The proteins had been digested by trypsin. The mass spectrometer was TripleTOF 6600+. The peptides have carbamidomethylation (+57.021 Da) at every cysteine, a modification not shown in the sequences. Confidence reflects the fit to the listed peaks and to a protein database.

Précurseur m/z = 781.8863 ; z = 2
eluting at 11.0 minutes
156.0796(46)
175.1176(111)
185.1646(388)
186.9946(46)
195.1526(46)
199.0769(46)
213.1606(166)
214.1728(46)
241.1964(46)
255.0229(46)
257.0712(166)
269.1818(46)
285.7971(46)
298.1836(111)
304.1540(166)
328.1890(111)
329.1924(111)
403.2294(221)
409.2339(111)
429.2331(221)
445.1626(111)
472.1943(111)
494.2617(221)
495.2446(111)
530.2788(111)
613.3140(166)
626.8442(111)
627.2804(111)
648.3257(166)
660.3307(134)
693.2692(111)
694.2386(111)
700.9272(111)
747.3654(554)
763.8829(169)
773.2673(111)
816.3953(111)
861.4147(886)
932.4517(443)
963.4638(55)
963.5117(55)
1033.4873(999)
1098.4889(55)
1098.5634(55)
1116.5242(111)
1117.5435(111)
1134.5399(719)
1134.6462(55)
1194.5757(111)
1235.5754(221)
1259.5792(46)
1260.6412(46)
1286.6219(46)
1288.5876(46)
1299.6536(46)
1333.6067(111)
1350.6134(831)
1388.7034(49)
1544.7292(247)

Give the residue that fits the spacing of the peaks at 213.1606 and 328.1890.
A residue mass of 115.0269, that of aspartate (D), matches the observed gap of 115.0284.

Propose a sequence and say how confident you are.
VIDTTTANSAADVER
Probability correct: 99%

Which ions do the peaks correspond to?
[(175.1176, "y1+"), (185.1646, "a2+"), (195.1526, "b2-H2O+"), (213.1606, "b2+"), (328.1890, "b3+"), (403.2294, "y3+"), (429.2331, "b4+"), (530.2788, "b5+"), (613.3140, "b6-H2O+"), (660.3307, "y6+"), (747.3654, "y7+"), (816.3953, "b8+"), (861.4147, "y8+"), (932.4517, "y9+"), (1033.4873, "y10+"), (1116.5242, "y11-H2O+"), (1134.5399, "y11+"), (1235.5754, "y12+"), (1333.6067, "y13-NH3+"), (1350.6134, "y13+")]

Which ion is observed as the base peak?
m/z: 1033.4873 | Ion: y10+ | Description: the last 10 residues (TANSAADVER), charge 1+

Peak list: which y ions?
y1, y3, y6, y7, y8, y9, y10, y11, y12 and y13.

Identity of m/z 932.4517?
Ion: y9+. m/z: 932.4517. Corresponds to the last 9 residues (ANSAADVER), charge 1+.

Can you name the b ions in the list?
b2, b3, b4, b5 and b8.